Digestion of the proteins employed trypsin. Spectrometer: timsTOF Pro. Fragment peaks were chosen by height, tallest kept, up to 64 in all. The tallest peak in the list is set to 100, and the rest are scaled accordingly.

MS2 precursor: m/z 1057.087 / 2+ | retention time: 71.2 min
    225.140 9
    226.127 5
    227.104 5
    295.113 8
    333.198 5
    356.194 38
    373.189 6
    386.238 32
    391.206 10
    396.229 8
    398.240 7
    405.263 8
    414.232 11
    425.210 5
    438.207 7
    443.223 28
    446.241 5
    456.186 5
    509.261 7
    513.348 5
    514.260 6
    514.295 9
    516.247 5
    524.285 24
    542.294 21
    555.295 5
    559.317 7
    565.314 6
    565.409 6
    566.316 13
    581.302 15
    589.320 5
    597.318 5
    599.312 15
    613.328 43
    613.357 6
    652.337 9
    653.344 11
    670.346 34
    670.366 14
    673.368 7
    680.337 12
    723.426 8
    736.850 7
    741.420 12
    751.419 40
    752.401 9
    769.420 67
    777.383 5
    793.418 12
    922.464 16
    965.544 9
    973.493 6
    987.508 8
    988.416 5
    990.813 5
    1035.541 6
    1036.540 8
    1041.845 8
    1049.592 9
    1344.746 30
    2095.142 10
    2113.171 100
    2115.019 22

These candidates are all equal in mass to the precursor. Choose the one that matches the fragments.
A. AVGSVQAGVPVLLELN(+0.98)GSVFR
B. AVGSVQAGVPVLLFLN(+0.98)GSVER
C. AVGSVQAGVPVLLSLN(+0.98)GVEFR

A
Tally of matched b and y ions: 12 for A, 9 for B and 9 for C.

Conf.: almost certain, 98%
Peaks accounted for: y5 at 565.314 | y6 at 680.337 | y7 at 793.418 | y8 at 922.464 | y9 at 1035.541 | y12 at 1344.746 | b5 at 414.232 | b6 at 542.294 | b7 at 613.328 | b8 at 670.346 | b9 at 769.420 | b11 at 965.544 | b5-H2O at 396.229 | b6-H2O at 524.285 | b8-H2O at 652.337 | b9-H2O at 751.419 | b9-NH3 at 752.401 | a5 at 386.238 | a6 at 514.295 | a9 at 741.420 | precursor at 2113.171 | int(VQAG) at 356.194